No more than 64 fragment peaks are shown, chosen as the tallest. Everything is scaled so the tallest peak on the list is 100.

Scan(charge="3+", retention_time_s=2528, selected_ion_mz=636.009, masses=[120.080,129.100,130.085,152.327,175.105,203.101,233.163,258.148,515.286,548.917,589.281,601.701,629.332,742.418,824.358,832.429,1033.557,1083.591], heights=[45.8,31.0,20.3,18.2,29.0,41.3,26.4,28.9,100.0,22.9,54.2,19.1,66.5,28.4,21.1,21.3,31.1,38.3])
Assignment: TTYTDKLPLMINPVSGR (prob. 0.90)
Modified residues: none; Chemical formula: C84H140N22O26S; Calculated mass: 1905.0030 Da; Intensity explained: 56%; Cleavages seen: 6 of 16; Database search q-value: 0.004
Fragment annotation: y5 (515.286), y6 (629.332), b2 (203.101), y10 (1083.591), b9 (1033.557), a2 (175.105), y5++ (258.148), y7 (742.418)

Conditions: Protease used: trypsin. The measurements used Orbitrap Exploris 480 as the mass spectrometer and HCD for fragmentation.